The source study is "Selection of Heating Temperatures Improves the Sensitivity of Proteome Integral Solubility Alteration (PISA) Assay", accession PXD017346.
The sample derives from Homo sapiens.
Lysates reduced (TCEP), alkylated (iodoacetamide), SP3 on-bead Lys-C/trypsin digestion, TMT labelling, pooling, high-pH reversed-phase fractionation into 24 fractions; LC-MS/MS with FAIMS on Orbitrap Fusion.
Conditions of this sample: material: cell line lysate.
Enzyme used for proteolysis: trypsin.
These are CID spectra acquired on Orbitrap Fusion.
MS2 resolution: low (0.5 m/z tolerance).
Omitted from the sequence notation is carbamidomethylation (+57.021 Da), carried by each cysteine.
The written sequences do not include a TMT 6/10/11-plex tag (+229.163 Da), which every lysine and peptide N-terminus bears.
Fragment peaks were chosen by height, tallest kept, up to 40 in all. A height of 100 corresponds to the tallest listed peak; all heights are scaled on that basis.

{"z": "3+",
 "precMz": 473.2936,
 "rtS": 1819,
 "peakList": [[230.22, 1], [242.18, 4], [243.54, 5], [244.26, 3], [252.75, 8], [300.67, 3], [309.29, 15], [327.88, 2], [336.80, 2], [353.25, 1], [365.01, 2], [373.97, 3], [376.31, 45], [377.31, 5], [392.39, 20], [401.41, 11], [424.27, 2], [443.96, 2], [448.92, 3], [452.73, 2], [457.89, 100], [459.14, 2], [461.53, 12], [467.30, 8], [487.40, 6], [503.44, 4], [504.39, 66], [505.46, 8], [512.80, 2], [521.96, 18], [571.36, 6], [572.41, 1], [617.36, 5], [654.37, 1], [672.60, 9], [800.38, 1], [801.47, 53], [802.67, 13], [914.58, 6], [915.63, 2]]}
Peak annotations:
ion	m/z
y(1) +K	376.31
y(2) +Q	504.39
y(2)²⁺	252.75
y(3) +L	617.36
y(3)²⁺	309.29
y(4)²⁺ +E	373.97
y(5)²⁺ +T	424.27
b(3) +DLL	571.36
b(4) +T	672.60
b(5) +E	801.47
b(5)²⁺	401.41
b(6) +L	914.58
b(6)²⁺	457.89
b(7)²⁺ +Q	521.96
y(2)-NH3	487.40
b(5)-H2O²⁺	392.39
b(6)-H2O²⁺	448.92
b(7)-H2O²⁺	512.80
y(1)+i	377.31
y(2)+i	505.46
b(3)+i	572.41
b(6)+i	915.63
Top hit: DLLTELQK
Estimated probability: 99%
Calculated mass: 1416.8594 Da; Explained intensity: 85%; Bond coverage: 5 of 7; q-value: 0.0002; Observed mass: 1416.859 Da; Stretches of unproven order: D1-L3